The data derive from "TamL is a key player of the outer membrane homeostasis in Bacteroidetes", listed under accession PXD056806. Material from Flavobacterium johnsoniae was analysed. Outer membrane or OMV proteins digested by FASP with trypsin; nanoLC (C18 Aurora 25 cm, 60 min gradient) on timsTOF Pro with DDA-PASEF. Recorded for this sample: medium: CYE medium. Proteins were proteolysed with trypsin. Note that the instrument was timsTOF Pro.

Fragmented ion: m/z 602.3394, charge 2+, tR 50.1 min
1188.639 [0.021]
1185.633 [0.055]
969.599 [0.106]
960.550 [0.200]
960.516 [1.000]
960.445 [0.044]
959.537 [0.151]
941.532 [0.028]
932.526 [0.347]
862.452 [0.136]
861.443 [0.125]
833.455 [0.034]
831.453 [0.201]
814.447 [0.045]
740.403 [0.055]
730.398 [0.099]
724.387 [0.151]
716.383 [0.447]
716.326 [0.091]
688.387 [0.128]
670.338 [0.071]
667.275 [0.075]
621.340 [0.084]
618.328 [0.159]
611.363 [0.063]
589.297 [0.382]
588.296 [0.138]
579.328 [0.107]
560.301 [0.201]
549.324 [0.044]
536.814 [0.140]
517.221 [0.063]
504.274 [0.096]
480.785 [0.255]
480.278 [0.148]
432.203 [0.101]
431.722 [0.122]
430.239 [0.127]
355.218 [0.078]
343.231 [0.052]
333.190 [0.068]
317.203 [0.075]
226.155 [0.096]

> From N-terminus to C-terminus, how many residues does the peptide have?
The peptide has 10 residues.

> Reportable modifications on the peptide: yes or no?
No, nothing to report.

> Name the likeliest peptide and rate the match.
MLKGFFHVPK
Conf.: 0.99

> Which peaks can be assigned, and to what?
226.155 → y2-H2O
333.190 → internal-KGF
343.231 → y3
355.218 → b3-H2O
432.203 → internal-FFH
480.278 → y8 2+
536.814 → y9 2+
560.301 → b5-NH3
724.387 → b6
831.453 → y7
833.455 → a7
861.443 → b7
862.452 → b7 M+1
959.537 → y8
960.516 → b8

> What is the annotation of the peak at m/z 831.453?
You are looking at y7 at m/z 831.453, which corresponds to the last 7 residues (GFFHVPK), charge 1+.

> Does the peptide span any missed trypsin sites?
Missed after K3; count 1.

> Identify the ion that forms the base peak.
Ion b8 is the peak at m/z 960.516: the first 8 residues (MLKGFFHV), charge 1+.